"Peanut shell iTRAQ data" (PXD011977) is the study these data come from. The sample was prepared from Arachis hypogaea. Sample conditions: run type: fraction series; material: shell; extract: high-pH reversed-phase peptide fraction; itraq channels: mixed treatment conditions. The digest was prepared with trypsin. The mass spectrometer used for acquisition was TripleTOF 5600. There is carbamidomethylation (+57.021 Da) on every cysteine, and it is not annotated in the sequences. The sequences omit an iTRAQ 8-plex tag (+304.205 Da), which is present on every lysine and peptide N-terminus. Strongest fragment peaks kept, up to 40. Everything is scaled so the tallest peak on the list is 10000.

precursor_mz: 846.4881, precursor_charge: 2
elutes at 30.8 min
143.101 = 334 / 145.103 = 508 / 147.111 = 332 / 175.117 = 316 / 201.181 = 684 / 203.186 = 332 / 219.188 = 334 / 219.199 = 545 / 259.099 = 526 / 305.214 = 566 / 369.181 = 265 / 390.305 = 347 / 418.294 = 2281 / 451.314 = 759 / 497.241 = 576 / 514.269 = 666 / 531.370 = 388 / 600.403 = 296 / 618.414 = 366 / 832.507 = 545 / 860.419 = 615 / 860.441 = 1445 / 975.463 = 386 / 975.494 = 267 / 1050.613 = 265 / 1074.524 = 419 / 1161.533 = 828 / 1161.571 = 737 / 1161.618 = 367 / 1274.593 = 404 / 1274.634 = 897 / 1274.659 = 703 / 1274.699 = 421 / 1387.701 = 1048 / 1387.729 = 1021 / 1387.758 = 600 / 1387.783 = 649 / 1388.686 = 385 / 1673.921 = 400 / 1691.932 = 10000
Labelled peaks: 175.117 -> y1+, 305.214 -> tag ion, 390.305 -> a1+, 418.294 -> b1+, 497.241 -> y4-NH3+, 514.269 -> y4+, 600.403 -> b3-H2O+, 618.414 -> b3+, 832.507 -> b5+, 860.441 -> y7+, 975.463 -> y8+, 1050.613 -> b7+, 1074.524 -> y9+, 1161.571 -> y10+, 1274.659 -> y11+, 1691.932 -> precursor+
Peptide candidates:
  LLSVDAFQPNQR, firm
Elemental formula: C68[13C]7H122N21[15N]O22; Explained intensity: 61%; Bond coverage: 8 of 11; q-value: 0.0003; Order not shown by the fragments: A6-F7, P9-Q11